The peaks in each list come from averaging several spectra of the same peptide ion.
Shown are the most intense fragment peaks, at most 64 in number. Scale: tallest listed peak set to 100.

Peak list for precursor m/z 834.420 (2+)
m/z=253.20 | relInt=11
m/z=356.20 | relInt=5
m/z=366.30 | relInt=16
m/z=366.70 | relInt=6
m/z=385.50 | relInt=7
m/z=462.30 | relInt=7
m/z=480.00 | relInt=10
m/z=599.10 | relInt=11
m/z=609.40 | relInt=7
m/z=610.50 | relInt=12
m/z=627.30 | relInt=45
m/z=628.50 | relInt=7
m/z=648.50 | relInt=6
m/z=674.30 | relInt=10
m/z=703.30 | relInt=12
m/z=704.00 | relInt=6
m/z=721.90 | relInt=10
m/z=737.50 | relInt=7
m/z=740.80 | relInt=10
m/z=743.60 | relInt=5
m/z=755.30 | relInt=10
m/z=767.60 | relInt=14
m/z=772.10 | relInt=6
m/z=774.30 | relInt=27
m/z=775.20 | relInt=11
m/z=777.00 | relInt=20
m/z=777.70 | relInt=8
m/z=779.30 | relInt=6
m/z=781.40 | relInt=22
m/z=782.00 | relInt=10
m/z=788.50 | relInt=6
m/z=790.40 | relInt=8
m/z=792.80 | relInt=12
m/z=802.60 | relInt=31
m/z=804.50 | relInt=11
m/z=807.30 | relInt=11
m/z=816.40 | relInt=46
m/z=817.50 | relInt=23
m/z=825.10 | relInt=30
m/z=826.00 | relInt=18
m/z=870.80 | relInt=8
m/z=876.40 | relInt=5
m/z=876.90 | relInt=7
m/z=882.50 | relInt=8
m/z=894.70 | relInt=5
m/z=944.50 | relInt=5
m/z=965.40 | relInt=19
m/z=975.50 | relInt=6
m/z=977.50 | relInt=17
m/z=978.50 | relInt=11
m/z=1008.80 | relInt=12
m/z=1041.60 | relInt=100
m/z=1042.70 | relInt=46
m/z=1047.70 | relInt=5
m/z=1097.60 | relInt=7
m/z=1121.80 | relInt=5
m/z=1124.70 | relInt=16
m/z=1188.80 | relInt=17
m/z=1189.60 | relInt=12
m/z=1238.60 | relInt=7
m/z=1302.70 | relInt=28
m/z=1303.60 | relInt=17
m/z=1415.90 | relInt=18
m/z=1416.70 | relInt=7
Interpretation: DHINFPGLAGM(ox)NPLR (99%)
PTMs: oxidation on M11
Chemical formula: C73H114N22O21S
Calculated monoisotopic mass: 1666.8250 Da
Matched intensity: 51%
Bond coverage: 10 of 14
Protein match: Putative purine nucleoside phosphorylase (SPAC1805.16c, Q9UTG1)
Residues: 153-167
Organism: Schizosaccharomyces pombe
Residues whose order the peaks leave open: G10-N12, P13-R15
Matched peaks: 385.50: y(3); 703.30: y(6); 774.30: y(7); 944.50: y(9); 1041.60: y(10); 1188.80: y(11); 1302.70: y(12); 1415.90: y(13); 777.00: y(14)²⁺; 253.20: b(2); 366.30: b(3); 627.30: b(5); 781.40: b(7); 894.70: b(8); 965.40: b(9); 462.30: b(4)-H2O; 609.40: b(5)-H2O; 876.40: b(8)-H2O; 825.10: prec-H2O²⁺; 775.20: y(7) iso1; 1042.70: y(10) iso1; 1303.60: y(12) iso1

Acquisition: The sample under study is from Schizosaccharomyces pombe. Ions fragmented via CID. Fragment m/z values are accurate only to about 0.5.